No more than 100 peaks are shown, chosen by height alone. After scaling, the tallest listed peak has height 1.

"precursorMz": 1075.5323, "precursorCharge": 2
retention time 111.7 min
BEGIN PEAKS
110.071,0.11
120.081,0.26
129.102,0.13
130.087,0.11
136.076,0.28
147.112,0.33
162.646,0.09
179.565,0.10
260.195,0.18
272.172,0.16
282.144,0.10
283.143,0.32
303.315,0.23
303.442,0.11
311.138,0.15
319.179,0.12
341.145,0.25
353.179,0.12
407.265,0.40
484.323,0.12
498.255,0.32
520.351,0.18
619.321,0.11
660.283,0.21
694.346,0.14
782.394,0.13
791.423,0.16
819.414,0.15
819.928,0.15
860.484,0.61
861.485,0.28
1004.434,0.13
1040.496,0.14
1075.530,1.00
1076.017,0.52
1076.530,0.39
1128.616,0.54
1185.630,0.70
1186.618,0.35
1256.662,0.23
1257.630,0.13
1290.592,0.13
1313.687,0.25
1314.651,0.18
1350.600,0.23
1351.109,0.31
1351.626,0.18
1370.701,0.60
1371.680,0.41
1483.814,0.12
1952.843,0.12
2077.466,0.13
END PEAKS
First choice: FYSDGPLGGAGPGNPQDIFIK, probability 0.99
Molecular formula: C99H144N24O30
Error: +0.9 ppm
Backbone bonds with an ion: 12 of 20
Fragment ions: y1 at 147.11 | y2 at 260.20 | y3 at 407.27 | y4 at 520.35 | y7 at 860.48 | y10 at 1128.62 | y11 at 1185.63 | y12 at 1256.66 | y13 at 1313.69 | y14 at 1370.70 | y15 at 1483.81 | b2 at 311.14 | b14 at 1290.59 | y1-H2O at 129.10 | y1-NH3 at 130.09 | b11-H2O at 1004.43 | a2 at 283.14 | precursor²⁺ at 1075.53 | PQD internal at 341.15 | immonium F at 120.08 | immonium Y at 136.08 | y7+i at 861.49

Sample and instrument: The digesting enzyme was trypsin. The method of fragmentation was HCD.